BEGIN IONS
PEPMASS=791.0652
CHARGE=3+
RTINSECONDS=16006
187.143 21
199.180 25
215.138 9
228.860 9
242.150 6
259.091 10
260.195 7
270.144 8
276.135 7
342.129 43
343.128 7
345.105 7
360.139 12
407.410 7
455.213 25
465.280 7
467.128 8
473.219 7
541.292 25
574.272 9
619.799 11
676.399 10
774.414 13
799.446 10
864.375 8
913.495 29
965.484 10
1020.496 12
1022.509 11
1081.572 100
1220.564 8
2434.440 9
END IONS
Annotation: y10 (1081.572), b3-H2O (342.129), y8 (913.495), y10(2+) (541.292), b4-H2O (455.213), int. TI-CO (187.143), b3 (360.139), y7 (799.446), b2 (259.091), b5 (574.272), int. TI (215.138), b4 (473.219), int. FQ (276.135), int. IQ (242.150)
Putative peptide: [Formyl]-TETITGFQVDAVPANGQTPIQR - possible

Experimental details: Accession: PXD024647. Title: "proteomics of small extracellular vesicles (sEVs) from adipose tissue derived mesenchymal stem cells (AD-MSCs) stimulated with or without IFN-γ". The sample analysed here came from Homo sapiens. Recorded for this sample: strain: adipose tissue-derived mesenchymal stem cells (passage 4); material: small extracellular vesicles from culture supernatant; treatment: none (control); medium: serum-free advanced DMEM with GlutaMAX; time: 48 h conditioning; extract: ultracentrifugation-enriched small extracellular vesicles, tryptic digest. Digestion protease: trypsin. Instrument | Q Exactive HF.